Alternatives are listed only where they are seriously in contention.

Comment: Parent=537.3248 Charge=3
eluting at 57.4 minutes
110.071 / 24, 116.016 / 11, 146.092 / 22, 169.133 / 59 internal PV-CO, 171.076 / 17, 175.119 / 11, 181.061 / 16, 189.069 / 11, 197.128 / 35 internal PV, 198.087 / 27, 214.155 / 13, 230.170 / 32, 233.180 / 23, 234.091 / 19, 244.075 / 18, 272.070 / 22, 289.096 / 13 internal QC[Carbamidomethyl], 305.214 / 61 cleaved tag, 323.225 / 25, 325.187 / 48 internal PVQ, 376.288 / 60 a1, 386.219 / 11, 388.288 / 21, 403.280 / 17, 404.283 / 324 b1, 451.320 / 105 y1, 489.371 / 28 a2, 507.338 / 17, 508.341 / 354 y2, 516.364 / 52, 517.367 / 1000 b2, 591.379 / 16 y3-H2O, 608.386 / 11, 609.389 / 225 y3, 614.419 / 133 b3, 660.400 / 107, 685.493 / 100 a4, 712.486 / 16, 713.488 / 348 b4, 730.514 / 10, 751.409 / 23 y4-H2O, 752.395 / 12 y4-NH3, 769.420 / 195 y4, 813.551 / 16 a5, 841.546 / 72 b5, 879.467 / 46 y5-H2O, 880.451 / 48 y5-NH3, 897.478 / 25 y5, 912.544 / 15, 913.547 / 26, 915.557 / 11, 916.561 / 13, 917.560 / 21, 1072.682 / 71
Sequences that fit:
  [TMTpro]-VLPVQC[Carbamidomethyl]TGK[TMTpro]	99%
Elemental formula: C59[13C]14H126N14[15N]4O19S | Calculated monoisotopic mass: 1608.9518 Da | Precursor error: +0.5 ppm | Share of listed intensity explained: 82% | Bond coverage: 8 of 8 | Protein's organism: Rattus norvegicus | Observed mass: 1608.953 Da | Order not fixed by the main ion series: none

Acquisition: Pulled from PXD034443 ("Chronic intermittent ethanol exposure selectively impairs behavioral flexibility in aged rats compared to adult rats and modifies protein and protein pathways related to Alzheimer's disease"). Taxon: Rattus norvegicus. Recorded for this sample: material: hippocampus; time: aged (70 weeks old at start); tmt mix: ethanol gavage and water gavage rats; fraction: 5. Protein cleavage by trypsin. The mass spectrometer used for acquisition was Q Exactive HF.